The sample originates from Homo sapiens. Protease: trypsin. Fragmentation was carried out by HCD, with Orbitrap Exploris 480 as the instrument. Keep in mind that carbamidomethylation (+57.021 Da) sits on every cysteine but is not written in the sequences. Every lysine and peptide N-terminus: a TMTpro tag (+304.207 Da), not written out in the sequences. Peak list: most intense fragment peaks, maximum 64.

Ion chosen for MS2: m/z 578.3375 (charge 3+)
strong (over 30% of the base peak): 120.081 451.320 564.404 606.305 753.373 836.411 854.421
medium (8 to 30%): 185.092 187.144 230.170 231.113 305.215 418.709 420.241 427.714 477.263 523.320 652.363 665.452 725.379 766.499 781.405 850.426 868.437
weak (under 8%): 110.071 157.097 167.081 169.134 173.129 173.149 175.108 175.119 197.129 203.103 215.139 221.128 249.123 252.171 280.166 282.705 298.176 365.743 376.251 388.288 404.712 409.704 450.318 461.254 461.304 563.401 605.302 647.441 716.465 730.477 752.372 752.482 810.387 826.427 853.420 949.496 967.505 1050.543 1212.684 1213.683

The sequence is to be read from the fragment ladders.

The precursor ion at m/z 578.3375 carries charge 3+, so its neutral mass is 1731.991 Da.

We read the y series from the C-terminus, starting from water plus a proton (19.018):
y1 451.320: +432.302 = K(+304.21)
y2 564.404: +113.084 = L/I
y3 665.452: +101.048 = T
y4 766.499: +101.047 = T
End of the y ladder to MH+: 966.50 = unidentified residues

b ladder, read from the N-terminal end, beginning with a proton (1.007):
b1 420.241: +419.234 = D with the terminal +304.21
b2 477.263: +57.022 = G
b3 606.305: +129.042 = E
b4 753.373: +147.068 = F
b5 854.421: +101.048 = T
b6 967.505: +113.084 = L/I

The peptide in the match is DGEFTLTTLK, at 1731.990 Da by calculation. The masses do not tell L from I, so that choice is not read from the ladders.

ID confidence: high
What each peak is: 120.081 imm(F); 175.108 int(TT-28); 185.092 int(TT-18); 187.144 int(TL-28); 197.129 int(TL-18); 203.103 int(TT); 215.139 int(TL); 221.128 int(FT-28); 231.113 int(FT-18); 249.123 int(FT); 282.705 y2^2+; 305.215 intact tag; 420.241 b1; 451.320 y1; 477.263 b2; 564.404 y2; 606.305 b3; 647.441 y3-18; 665.452 y3; 725.379 a4; 753.373 b4; 766.499 y4; 826.427 a5; 836.411 b5-18; 854.421 b5; 949.496 b6-18; 967.505 b6; 1050.543 b7-18